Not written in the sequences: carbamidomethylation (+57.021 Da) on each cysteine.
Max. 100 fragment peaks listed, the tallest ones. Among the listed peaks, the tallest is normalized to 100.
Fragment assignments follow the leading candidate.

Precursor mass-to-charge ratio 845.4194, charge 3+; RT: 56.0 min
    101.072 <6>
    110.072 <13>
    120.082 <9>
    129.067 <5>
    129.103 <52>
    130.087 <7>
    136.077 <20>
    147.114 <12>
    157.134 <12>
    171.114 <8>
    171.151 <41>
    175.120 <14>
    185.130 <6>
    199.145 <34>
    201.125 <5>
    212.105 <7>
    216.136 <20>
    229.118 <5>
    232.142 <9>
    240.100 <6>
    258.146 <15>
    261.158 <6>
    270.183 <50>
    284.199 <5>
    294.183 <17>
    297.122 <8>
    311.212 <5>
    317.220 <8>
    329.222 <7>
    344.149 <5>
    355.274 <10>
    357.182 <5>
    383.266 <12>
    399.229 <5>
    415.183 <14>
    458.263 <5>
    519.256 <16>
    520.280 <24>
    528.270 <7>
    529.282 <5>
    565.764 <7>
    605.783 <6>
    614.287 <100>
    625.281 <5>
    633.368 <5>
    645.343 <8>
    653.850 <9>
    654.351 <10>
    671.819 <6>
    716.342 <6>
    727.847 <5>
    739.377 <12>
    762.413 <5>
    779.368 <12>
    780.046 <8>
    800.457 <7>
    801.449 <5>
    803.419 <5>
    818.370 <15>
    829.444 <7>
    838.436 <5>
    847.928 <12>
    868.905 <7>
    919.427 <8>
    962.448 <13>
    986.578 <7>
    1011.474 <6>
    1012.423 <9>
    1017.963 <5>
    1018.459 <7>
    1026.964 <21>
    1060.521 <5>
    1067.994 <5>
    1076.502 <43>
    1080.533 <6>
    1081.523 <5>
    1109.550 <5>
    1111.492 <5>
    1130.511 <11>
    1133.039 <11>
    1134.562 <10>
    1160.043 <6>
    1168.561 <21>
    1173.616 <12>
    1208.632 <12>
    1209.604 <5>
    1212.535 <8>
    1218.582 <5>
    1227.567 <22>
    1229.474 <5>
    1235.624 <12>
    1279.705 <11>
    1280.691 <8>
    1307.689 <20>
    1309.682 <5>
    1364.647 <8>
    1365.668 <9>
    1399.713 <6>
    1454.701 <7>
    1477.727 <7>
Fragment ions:
175.120 y1+ +R
519.256 y4+ +EQS
818.370 y7+ +PSD
919.427 y8+ +T
1130.511 y10+ +PN
565.764 y10++
1227.567 y11+ +P
614.287 y11++
962.448 y18++
1026.964 y19++ +E
1076.502 y20++ +V
1133.039 y21++ +I
1168.561 y22++ +A
199.145 b2+ +VV
270.183 b3+ +A
383.266 b4+ +I
1080.533 b11+
1208.632 b12+ +K
1307.689 b13+ +V
654.351 b13++
605.783 y11-NH3++
1017.963 y19-H2O++
1018.459 y19-NH3++
1067.994 y20-NH3++
1160.043 y22-NH3++
645.343 b13-H2O++
171.151 a2+
355.274 a4+
157.134 int AI-CO
171.114 int VA
185.130 int AI
201.125 int VE-CO
212.105 int PN
229.118 int VE
284.199 int VAI
294.183 int VPP
101.072 immonium Q
Proposed sequence: VVAIVESTSGDKVPPNTPSDEQSR with a sodium ion in place of a proton (+21.982 Da) (unlocalised), 90%
Taxon: Candida albicans; Observed mass: 2533.236 Da

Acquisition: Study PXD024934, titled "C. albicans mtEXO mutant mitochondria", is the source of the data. The sample was taken from Candida albicans. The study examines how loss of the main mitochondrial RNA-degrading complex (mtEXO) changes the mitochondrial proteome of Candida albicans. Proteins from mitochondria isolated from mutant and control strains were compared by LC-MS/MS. Experimental condition: material: isolated mitochondria; extract: FASP trypsin digest. Proteins were cut into peptides with trypsin. Spectra from LTQ Orbitrap Elite, fragmentation method HCD.